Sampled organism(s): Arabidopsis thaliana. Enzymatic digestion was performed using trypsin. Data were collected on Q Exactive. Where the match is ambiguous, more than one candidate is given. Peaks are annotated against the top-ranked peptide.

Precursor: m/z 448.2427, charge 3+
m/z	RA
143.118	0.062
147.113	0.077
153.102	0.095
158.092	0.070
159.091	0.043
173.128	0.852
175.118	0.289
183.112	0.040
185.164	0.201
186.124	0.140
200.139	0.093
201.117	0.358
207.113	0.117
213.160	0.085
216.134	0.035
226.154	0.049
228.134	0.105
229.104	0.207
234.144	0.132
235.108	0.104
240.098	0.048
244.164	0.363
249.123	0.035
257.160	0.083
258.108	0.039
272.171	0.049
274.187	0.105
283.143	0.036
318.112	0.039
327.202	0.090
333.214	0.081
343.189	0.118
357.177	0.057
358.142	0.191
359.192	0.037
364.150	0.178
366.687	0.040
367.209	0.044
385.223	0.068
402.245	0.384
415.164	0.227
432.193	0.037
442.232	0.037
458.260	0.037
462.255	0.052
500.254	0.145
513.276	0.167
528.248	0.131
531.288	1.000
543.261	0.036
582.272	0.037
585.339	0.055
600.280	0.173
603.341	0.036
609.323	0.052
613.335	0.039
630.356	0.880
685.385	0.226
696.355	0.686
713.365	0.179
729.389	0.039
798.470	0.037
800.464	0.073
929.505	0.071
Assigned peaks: 175.118 is y1, 274.187 is y2, 402.245 is y3, 531.288 is y4, 630.356 is y5, 800.464 is y7, 929.505 is y8, 186.124 is b2, 543.261 is b5, 600.280 is b6, 713.365 is b7, 158.092 is y1-NH3, 257.160 is y2-NH3, 385.223 is y3-NH3, 513.276 is y4-H2O, 613.335 is y5-NH3, 582.272 is b6-H2O, 318.112 is MEG internal, 357.177 is VEQ internal, 358.142 is PME internal, 415.164 is PMEG internal, 528.248 is PMEGI internal
Peptide candidates: {"GKPMEGIVEQVR": "99%"}
Formula: C57H99N17O18S
Calculated mass: 1341.7075 Da
Share of listed intensity explained: 46%
Cleavages seen: 9 of 11
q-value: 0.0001
Order taken from the database: G1-K2, P3-M4